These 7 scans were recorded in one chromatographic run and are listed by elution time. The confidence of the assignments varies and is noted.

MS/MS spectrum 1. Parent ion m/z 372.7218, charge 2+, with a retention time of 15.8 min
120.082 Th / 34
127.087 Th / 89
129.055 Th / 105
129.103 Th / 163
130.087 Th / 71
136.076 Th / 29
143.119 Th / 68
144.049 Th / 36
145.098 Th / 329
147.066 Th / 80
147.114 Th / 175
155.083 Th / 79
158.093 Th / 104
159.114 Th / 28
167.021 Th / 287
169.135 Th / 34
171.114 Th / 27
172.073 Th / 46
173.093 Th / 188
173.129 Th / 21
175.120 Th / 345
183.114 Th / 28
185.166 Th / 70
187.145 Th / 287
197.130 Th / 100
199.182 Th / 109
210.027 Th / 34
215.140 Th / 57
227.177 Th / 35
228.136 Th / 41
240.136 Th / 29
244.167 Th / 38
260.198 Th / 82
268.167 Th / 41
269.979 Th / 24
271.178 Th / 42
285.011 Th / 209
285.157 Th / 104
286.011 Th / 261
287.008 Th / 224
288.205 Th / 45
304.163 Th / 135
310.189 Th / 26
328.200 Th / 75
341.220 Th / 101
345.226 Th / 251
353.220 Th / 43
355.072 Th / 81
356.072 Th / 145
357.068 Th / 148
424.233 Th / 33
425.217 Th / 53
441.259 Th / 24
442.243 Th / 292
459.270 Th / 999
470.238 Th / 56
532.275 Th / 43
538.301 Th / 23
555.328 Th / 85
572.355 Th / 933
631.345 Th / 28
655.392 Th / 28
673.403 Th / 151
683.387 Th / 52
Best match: ATLNGLR
Match confidence: secure
Chemical formula: C31H57N11O10
Intensity explained: 59%
Bond coverage: 6 of 6
Species: Kuenenia stuttgartiensis
Fragment annotation:
175.120 → y1
288.205 → y2
345.226 → y3
459.270 → y4
572.355 → y5
673.403 → y6
173.093 → b2
158.093 → y1-NH3
271.178 → y2-NH3
328.200 → y3-NH3
441.259 → y4-H2O
442.243 → y4-NH3
555.328 → y5-NH3
655.392 → y6-H2O
155.083 → b2-H2O
268.167 → b3-H2O
145.098 → a2
143.119 → internal-GL-CO
171.114 → internal-GL
172.073 → internal-NG
187.145 → internal-TL-CO
197.130 → internal-TL-H2O
215.140 → internal-TL
228.136 → internal-LN
285.157 → internal-LNG

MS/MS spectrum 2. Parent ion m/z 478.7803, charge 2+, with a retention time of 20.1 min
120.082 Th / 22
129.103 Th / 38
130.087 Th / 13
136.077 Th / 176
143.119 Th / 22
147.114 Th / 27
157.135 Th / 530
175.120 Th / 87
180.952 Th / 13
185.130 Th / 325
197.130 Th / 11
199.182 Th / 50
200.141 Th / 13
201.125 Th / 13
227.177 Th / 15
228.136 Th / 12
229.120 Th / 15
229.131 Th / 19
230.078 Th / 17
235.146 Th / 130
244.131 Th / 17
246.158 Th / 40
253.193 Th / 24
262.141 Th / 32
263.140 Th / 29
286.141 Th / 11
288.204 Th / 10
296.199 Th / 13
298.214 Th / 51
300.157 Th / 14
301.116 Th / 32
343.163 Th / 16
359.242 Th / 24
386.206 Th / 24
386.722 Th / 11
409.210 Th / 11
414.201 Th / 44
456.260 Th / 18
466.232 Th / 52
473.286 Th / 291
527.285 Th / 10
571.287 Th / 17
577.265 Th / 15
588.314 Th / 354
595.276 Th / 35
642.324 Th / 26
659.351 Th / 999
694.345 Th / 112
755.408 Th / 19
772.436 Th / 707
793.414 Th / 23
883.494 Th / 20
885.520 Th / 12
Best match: AIAANLDLR
Match confidence: outside chance
Fragment annotation:
175.120 → y1
288.204 → y2
772.436 → y7
386.722 → y7++
885.520 → y8
185.130 → b2
386.206 → y3-NH3
755.408 → y7-NH3
157.135 → a2
343.163 → internal-NLD
414.201 → internal-ANLD
Likely interfering peptide: YVVEGFDK, charge 2, m/z 478.74; its peaks: y1 147.114, y2 262.141, b2 263.140, y3 409.210, y4 466.232, y5 595.276, y6 694.345, y7 793.414

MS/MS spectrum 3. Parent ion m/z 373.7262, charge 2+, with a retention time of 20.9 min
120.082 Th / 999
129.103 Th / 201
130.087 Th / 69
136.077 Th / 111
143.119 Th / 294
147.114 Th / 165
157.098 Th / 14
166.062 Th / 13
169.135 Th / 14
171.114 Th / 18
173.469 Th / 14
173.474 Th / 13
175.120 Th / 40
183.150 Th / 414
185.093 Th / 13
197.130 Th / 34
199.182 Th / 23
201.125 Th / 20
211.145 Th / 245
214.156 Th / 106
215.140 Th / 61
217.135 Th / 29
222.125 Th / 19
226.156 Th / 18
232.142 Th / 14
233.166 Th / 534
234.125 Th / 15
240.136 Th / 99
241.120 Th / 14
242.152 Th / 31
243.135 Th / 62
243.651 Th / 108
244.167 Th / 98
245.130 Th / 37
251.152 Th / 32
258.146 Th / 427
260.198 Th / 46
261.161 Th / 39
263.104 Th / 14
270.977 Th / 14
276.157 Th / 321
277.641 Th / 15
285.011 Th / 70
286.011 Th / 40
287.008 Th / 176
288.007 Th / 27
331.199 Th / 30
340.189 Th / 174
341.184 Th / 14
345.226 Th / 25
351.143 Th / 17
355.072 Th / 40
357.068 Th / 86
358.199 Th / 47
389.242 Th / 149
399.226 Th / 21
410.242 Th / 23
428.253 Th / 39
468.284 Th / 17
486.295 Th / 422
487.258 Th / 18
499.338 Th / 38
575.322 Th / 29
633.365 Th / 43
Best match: not identified

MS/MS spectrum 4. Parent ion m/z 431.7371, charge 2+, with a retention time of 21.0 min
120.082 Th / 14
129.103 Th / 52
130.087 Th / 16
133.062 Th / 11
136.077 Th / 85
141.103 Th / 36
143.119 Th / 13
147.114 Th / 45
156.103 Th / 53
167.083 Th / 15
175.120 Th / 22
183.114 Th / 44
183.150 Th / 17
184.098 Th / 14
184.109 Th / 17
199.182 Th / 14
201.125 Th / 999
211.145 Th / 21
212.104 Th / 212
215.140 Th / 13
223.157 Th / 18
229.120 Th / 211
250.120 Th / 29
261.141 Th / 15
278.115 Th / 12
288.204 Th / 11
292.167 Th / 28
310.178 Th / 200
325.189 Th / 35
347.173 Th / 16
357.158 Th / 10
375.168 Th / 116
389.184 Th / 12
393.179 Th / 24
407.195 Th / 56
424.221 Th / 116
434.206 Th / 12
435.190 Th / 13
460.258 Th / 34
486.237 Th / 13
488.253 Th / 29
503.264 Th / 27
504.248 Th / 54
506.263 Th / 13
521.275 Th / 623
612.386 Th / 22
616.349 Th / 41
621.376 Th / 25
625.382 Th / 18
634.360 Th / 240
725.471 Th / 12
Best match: DIIPNYK
Match confidence: probable
Chemical formula: C40H63N9O12
Intensity explained: 86%
Bond coverage: 5 of 6
Species: Kuenenia stuttgartiensis
Fragment annotation:
147.114 → y1
310.178 → y2
424.221 → y3
521.275 → y4
261.141 → y4++
634.360 → y5
229.120 → b2
129.103 → y1-H2O
130.087 → y1-NH3
292.167 → y2-H2O
407.195 → y3-NH3
503.264 → y4-H2O
504.248 → y4-NH3
201.125 → a2
183.150 → internal-IP-CO
184.109 → internal-PN-CO
211.145 → internal-IP
212.104 → internal-PN
250.120 → internal-NY-CO
278.115 → internal-NY
325.189 → internal-IPN
375.168 → internal-PNY
488.253 → internal-IPNY
136.077 → immonium Y

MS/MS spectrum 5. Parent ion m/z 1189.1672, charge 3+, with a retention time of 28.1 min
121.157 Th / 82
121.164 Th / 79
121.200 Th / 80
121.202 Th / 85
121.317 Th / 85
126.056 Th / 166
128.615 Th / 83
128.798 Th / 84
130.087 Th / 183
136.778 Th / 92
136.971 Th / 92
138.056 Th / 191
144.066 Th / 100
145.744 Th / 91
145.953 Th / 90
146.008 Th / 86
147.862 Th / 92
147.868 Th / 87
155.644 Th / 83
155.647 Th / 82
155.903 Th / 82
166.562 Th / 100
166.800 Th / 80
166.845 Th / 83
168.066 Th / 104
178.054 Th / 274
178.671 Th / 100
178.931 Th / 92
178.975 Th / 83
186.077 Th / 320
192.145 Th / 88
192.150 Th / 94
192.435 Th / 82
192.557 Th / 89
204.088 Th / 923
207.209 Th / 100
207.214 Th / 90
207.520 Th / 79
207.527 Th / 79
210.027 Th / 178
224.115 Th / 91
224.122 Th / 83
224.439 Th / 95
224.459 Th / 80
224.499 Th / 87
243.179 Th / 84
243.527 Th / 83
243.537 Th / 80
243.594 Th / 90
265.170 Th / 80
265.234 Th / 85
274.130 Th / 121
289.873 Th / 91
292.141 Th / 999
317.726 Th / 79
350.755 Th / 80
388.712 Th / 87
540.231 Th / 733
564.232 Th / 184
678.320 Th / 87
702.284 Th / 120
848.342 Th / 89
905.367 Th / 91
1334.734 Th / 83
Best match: unidentified

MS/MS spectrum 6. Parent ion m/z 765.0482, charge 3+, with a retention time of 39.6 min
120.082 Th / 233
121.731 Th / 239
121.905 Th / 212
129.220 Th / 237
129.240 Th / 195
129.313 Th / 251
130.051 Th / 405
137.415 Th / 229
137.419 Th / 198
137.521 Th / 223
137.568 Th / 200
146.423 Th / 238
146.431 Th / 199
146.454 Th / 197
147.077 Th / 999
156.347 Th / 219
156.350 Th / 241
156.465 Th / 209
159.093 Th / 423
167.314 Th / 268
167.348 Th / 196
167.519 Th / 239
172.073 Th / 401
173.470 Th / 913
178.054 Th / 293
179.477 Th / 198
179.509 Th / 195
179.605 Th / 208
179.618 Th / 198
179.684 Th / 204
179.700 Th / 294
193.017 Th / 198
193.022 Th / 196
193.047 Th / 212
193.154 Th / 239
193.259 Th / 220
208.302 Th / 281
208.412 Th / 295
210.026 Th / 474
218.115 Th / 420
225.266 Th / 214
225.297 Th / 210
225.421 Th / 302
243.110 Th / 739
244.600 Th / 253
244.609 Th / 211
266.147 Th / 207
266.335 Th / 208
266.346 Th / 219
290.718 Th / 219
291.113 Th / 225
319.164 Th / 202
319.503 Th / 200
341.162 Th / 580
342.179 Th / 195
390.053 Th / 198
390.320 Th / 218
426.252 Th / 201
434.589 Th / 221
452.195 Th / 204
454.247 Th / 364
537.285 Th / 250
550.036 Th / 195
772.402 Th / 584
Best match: no peptide assigned

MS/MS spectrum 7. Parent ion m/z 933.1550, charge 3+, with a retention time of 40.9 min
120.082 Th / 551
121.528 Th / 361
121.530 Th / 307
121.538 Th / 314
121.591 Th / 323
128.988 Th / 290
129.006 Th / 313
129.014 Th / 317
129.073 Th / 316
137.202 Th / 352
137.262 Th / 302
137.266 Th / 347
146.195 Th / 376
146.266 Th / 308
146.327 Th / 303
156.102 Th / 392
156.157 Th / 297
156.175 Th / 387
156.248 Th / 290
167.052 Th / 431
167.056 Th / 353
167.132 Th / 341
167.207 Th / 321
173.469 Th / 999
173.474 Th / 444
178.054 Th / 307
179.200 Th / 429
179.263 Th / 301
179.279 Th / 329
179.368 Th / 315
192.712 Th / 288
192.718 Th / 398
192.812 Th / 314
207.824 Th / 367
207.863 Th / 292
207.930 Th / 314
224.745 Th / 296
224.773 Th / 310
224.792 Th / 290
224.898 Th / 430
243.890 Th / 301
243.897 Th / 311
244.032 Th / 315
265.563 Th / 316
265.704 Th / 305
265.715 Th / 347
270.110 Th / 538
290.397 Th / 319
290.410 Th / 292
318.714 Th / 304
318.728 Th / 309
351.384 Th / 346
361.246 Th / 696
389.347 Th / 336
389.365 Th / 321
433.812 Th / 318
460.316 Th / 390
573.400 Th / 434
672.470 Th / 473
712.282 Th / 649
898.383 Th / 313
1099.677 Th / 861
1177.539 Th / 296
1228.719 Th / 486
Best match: VSPGDPETDPISFVQEGEQIVLVTLK
Match confidence: probable
Chemical formula: C125H201N29O43
Intensity explained: 19%
Bond coverage: 7 of 25
Species: Kuenenia stuttgartiensis
Fragment annotation:
361.246 → y3
460.316 → y4
573.400 → y5
672.470 → y6
1099.677 → y10
1228.719 → y11
898.383 → b9
1177.539 → b12-H2O
120.082 → immonium F

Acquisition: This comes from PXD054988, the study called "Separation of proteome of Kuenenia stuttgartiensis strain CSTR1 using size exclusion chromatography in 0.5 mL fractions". The biological material was derived from Candidatus Kuenenia stuttgartensis. Experimental condition: run type: fraction series; strain: CSTR1; material: cell extract; extract: size exclusion fraction F3 (0.5 mL); fraction: F3. For digestion, trypsin was used. MS2 spectra: HCD, acquired on Orbitrap Fusion.